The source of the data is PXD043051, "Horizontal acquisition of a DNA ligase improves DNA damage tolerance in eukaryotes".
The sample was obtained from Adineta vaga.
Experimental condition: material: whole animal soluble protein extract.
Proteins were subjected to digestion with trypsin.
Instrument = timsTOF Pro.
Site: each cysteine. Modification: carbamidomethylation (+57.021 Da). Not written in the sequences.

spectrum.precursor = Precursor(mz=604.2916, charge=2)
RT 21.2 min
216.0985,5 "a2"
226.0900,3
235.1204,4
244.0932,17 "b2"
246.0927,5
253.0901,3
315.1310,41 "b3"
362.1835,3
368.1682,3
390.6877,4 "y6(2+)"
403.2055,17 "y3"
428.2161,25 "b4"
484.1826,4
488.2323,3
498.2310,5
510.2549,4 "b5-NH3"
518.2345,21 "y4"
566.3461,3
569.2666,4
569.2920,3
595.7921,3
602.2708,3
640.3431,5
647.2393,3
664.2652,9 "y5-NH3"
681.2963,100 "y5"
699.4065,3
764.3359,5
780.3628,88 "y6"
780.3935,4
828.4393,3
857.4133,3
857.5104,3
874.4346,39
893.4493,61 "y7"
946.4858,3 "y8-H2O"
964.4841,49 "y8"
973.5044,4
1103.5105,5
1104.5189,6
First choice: NEALVYDNNR - 99%
Error: +4.7 ppm; Precursor neutral mass: 1206.569 Da